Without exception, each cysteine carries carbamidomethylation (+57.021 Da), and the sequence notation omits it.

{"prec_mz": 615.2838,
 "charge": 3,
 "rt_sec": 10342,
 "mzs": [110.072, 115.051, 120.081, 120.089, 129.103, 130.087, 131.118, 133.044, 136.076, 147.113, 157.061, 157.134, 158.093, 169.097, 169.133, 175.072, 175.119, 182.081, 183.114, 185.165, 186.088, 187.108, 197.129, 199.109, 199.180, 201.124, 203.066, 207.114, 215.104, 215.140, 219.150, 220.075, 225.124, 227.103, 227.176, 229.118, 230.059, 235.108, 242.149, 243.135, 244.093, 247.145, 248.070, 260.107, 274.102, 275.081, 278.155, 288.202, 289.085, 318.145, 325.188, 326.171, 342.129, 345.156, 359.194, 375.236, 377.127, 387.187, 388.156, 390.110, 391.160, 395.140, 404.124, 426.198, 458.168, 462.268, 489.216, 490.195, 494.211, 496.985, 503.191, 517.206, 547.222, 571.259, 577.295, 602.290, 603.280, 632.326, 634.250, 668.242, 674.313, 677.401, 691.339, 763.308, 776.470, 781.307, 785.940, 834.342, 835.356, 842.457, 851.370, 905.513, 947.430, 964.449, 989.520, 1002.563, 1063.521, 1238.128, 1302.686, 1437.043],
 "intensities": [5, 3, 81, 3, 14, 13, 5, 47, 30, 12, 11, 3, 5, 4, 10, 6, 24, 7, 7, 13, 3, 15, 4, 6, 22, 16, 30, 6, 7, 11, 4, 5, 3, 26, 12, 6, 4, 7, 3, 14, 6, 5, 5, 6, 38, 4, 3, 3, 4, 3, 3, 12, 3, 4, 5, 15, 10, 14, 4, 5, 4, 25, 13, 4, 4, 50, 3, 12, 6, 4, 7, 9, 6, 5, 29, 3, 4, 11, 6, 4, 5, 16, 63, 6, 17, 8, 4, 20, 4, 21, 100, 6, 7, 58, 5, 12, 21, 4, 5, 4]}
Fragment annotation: 175.119 -> y1; 288.202 -> y2; 375.236 -> y3; 462.268 -> y4; 577.295 -> y5; 691.339 -> y6; 851.370 -> y7; 964.449 -> y8; 1063.521 -> y9; 203.066 -> b2; 274.102 -> b3; 387.187 -> b4; 547.222 -> b5; 634.250 -> b6; 158.093 -> y1-17; 674.313 -> y6-17; 834.342 -> y7-17; 947.430 -> y8-17; 763.308 -> b7-18; 175.072 -> a2; 359.194 -> a4; 183.114 -> internal SL-18; 201.124 -> internal SL; 207.114 -> internal SF-28; 219.150 -> internal FV-28; 220.075 -> internal CS-28; 230.059 -> internal CS-18; 235.108 -> internal SF; 247.145 -> internal FV; 248.070 -> internal CS; 275.081 -> internal CN; 377.127 -> internal CSF-18; 390.110 -> internal CND; 395.140 -> internal CSF; 494.211 -> internal CSFV; 503.191 -> internal ICND; 120.081 -> immonium F; 133.044 -> immonium C(cam)
Top hit: SDAICSFVICNDSSLR, 99%
Formula: C75H122N22O28S2
Mass error: +3.0 ppm
Backbone bonds with an ion: 14 of 15
Observed mass: 1842.830 Da

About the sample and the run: The sample originates from Homo sapiens. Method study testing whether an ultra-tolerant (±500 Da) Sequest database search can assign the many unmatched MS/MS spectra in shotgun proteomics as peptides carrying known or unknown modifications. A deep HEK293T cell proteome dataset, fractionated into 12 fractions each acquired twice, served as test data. Sample details: strain: HEK293T; material: cells; method: Q Exactive, data-dependent MS/MS. The protein sample was treated with trypsin for digestion. Tandem mass spectra were obtained by HCD.